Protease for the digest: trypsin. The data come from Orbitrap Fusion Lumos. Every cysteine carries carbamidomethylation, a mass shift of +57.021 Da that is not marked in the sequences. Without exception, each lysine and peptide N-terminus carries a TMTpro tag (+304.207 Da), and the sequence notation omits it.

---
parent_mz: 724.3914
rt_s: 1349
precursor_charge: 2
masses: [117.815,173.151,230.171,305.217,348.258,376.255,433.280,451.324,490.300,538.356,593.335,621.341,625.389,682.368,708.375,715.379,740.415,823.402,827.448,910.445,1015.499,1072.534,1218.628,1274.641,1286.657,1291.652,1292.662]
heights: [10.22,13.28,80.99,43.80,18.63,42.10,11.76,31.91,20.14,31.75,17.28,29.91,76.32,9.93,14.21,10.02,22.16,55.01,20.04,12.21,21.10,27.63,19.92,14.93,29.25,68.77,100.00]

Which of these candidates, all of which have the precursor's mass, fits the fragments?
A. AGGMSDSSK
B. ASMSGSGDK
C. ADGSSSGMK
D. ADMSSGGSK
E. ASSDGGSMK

AGGMSDSSK (A). b and y ions with a match: 12 for A, 3 for B, 3 for C, 4 for D and 3 for E.

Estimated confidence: confident, 99%
Ions assigned: {"305.217": "whole tag", "348.258": "a_1", "376.255": "b_1", "433.280": "b_2", "451.324": "y_1", "490.300": "b_3", "538.356": "y_2", "621.341": "b_4", "625.389": "y_3", "708.375": "b_5", "740.415": "y_4", "823.402": "b_6", "827.448": "y_5", "910.445": "b_7", "1072.534": "y_8"}